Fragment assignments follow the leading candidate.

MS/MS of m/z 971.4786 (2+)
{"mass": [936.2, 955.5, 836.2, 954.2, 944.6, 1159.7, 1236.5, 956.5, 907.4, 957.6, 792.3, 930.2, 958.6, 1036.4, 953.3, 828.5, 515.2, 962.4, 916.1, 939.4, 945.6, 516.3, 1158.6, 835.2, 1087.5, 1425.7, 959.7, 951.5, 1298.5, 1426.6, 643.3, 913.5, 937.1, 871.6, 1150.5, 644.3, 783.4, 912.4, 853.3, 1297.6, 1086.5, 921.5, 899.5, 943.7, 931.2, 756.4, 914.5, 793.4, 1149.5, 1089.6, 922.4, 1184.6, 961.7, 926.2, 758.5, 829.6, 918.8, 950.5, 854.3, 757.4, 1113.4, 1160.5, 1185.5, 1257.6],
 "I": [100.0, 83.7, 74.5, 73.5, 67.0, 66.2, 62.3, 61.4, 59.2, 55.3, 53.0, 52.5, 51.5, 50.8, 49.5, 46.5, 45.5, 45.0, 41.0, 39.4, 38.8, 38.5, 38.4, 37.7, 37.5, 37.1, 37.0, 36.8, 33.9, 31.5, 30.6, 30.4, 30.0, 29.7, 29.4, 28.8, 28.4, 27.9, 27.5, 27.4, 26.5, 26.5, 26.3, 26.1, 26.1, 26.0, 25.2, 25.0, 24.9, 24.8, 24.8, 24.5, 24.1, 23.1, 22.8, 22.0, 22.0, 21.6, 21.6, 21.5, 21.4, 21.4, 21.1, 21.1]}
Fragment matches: {"y7+": 792.3, "y8+ +D": 907.4, "y9+ +E": 1036.4, "y10+ +L": 1149.5, "y11+ +S": 1236.5, "y16++": 871.6, "b11+": 1150.5, "p-H2O++": 962.4}
Hits:
* SLLTSGFSLEDPNTFGTR (prob. 0.90)
Modifications: none
Formula: C85H132N22O30
Monoisotopic mass: 1940.9480 Da
Precursor error: -2.7 ppm
Explained intensity: 15%
Order taken from the database: S1-L2, L3-F7, P12-R18

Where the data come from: The proteins were cleaved with trypsin. Frag. method: CID. The fragment scans are low resolution (about ±0.5 m/z).